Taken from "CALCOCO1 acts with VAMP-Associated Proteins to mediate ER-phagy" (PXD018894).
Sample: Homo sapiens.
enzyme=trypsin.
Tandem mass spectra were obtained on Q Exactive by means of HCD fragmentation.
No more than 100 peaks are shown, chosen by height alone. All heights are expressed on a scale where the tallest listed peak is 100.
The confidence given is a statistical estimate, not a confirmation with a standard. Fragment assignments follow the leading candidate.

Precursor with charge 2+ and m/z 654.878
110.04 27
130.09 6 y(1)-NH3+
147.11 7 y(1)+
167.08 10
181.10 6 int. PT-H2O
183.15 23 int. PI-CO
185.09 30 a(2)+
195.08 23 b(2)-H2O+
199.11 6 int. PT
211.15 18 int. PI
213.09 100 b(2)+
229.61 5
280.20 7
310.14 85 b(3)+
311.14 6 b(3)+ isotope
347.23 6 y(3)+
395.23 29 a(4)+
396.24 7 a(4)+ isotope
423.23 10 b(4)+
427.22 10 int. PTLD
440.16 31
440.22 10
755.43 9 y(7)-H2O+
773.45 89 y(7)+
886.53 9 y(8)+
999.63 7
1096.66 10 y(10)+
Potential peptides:
  (fo)-SPPILPTLDSLK (0.85)
  S(fo)PPILPTLDSLK (0.05)
Theoretical neutral mass: 1307.7337 Da; Backbone bonds with an ion: 6 of 11; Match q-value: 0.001; Protein's organism: Homo sapiens; Observed mass: 1307.741 Da; Order taken from the database: S1-P2, P6-D9, S10-L11